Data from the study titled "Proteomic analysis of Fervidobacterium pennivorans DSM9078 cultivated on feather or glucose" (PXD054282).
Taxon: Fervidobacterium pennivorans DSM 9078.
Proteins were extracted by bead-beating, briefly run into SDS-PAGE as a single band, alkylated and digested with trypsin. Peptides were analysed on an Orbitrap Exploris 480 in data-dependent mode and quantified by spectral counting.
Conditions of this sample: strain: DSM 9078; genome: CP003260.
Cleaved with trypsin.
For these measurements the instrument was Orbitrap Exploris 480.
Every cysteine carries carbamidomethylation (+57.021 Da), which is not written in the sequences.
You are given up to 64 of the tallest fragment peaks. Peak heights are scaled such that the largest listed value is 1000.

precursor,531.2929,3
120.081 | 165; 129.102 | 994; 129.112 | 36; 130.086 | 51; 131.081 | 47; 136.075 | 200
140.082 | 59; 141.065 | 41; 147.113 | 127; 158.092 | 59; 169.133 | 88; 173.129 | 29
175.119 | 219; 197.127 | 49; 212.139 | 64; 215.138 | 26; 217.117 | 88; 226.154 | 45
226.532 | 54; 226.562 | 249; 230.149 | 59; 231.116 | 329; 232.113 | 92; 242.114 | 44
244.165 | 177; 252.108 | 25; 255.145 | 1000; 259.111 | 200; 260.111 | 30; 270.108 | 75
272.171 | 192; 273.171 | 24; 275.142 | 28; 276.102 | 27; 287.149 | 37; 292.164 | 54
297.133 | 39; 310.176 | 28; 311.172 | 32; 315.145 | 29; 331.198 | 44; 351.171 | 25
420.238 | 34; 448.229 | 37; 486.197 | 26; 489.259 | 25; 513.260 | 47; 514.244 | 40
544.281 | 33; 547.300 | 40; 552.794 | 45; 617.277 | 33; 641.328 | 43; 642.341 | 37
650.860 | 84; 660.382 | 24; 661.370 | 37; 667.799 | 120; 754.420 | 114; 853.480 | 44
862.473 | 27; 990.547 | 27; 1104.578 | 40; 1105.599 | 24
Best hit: YKPVNHVLFYSPK - near certain
Chemical formula: C78H114N18O18 | Share of listed intensity explained: 40% | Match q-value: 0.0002 | Protein: DNA polymerase III, delta subunit (Ferpe_0235, H9UA41) | Protein positions: 273-285 | Organism: Fervidobacterium pennivorans
Annotation:
120.081 imm. F
129.102 y1-H2O
130.086 y1-NH3
136.075 imm. Y
147.113 y1
226.154 y2-H2O
244.165 y2
275.142 b2-NH3
292.164 b2
311.172 internal PVN
331.198 y3
448.229 internal PVNH
544.281 y9-NH3 2+
547.300 internal PVNHV
552.794 y9 2+
641.328 y5
642.341 y11-NH3 2+
650.860 y11 2+
660.382 internal PVNHVL
754.420 y6
853.480 y7
990.547 y8
1104.578 y9